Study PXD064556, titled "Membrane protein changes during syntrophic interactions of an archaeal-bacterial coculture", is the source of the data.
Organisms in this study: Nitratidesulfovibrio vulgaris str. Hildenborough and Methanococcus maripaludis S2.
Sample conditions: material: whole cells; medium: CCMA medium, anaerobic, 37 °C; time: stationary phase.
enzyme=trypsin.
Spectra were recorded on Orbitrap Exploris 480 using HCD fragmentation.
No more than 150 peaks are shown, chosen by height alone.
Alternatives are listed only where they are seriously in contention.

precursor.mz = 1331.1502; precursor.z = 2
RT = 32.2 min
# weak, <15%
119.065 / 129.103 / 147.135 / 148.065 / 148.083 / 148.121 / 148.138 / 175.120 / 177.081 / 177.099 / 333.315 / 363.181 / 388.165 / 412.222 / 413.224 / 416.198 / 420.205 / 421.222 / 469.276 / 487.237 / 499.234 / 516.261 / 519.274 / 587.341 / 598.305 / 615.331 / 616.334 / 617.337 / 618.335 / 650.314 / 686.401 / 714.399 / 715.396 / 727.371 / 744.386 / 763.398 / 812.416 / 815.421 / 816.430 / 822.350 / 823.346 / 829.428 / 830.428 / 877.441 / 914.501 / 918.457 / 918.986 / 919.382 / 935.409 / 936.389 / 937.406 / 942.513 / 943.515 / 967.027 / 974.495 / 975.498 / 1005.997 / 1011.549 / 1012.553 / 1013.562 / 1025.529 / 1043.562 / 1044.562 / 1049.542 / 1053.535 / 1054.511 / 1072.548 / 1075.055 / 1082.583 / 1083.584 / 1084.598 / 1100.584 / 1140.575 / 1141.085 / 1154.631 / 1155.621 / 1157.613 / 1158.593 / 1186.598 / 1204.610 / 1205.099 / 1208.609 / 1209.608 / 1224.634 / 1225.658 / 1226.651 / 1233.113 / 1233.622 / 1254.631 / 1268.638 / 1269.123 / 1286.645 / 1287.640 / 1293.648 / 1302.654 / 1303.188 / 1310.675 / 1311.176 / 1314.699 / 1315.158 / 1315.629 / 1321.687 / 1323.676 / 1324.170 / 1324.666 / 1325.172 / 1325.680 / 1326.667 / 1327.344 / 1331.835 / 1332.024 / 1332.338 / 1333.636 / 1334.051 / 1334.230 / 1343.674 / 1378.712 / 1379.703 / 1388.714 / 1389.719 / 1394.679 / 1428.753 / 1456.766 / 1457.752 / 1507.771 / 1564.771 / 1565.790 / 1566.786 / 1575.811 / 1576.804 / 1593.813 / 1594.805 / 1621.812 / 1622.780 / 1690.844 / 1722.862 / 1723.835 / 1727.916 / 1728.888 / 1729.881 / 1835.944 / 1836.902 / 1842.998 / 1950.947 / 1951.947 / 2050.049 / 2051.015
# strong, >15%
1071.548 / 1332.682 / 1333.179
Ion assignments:
y4: 420.205
y5 +V: 519.274
y7 +QP: 744.386
y8 +A: 815.421
y9 +V: 914.501
y10 +P: 1011.549
y11 +A: 1082.583
y13 +AA: 1224.634
b8: 935.409
y7-NH3: 727.371
y8 13C: 816.430
y10 13C: 1012.553
y10 13C2: 1013.562
y11 13C: 1083.584
Best hit: MYNDPSLNPELYAAAPVAQPVSGKE
Confidence: good
Modifications: none; Elemental formula: C118H181N29O39S; Monoisotopic mass: 2660.2792 Da; Intensity explained: 2%; Bond coverage: 9 of 24; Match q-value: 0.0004; Precursor neutral mass: 2660.286 Da; Order not fixed by the main ion series: M1-N8, P9-Y12, Q19-P20, S22-E25